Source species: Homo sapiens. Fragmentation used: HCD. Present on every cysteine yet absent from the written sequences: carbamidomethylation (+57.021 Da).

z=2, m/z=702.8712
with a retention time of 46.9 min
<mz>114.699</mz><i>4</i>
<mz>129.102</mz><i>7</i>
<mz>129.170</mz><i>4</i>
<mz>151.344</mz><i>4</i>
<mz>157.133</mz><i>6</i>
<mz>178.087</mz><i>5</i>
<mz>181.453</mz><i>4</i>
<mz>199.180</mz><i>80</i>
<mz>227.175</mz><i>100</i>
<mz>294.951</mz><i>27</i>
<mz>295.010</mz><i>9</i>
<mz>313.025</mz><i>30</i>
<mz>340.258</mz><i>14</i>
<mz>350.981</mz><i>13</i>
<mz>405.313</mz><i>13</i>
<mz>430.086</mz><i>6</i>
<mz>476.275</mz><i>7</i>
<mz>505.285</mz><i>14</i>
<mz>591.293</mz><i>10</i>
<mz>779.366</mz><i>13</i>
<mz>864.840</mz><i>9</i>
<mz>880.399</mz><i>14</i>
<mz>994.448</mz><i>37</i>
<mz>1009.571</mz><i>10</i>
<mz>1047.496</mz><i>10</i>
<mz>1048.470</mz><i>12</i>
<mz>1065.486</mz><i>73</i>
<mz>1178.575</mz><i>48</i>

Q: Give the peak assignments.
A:
476.275,y4
591.293,y5
779.366,y7
880.399,y8
994.448,y9
1065.486,y10
1178.575,y11
227.175,b2
340.258,b3
1047.496,y10-H2O
1048.470,y10-NH3
199.180,a2

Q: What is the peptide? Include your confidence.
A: ILIANTGMDTDKI (near certain, 99%)